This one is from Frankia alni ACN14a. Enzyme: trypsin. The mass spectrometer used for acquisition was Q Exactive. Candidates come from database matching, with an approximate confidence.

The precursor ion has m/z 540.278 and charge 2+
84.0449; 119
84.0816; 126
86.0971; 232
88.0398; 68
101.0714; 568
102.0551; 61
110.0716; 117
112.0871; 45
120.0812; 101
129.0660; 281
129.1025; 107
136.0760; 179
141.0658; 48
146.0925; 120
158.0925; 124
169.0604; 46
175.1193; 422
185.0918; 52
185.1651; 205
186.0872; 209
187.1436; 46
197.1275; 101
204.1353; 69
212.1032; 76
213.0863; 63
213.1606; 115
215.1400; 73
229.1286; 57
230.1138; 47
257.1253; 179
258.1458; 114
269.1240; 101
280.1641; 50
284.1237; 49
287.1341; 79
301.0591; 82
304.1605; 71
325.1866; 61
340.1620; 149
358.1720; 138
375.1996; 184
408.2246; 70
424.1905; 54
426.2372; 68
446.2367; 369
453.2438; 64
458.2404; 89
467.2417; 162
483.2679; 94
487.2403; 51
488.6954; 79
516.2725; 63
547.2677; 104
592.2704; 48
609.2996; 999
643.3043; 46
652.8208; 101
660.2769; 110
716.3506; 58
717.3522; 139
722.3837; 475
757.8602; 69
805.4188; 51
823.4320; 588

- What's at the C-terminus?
  Arginine [R].

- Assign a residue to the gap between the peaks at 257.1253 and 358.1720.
  Taking the difference yields 101.0467, in agreement with threonine (T), residue mass 101.0477.

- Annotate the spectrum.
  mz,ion
175.1193,y1 +R
304.1605,y2 +E
375.1996,y3 +A
446.2367,y4 +A
609.2996,y5 +Y
722.3837,y6 +L
823.4320,y7 +T
129.0660,b2 +AG
257.1253,b3 +Q
358.1720,b4 +T
158.0925,y1-NH3
287.1341,y2-NH3
592.2704,y5-NH3
805.4188,y7-H2O
467.2417,y8-H2O^2+
340.1620,b4-H2O
453.2438,b5-H2O
101.0714,a2
229.1286,a3
186.0872,GQ internal
187.1436,TL-CO internal
197.1275,TL-H2O internal
212.1032,QT-H2O internal
215.1400,TL internal
230.1138,QT internal
84.0449,Imm-E-H2O
86.0971,Imm-L/I
102.0551,Imm-E
112.0871,Imm-R-NH3
136.0760,Imm-Y

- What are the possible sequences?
  1. AGQTLYAAER | 0.99

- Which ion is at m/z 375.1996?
  The peak at m/z 375.1996 belongs to y3, i.e. the last 3 residues (AER), charge 1+.

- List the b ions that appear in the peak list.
  b2, b3 and b4.

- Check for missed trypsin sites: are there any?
  No, none.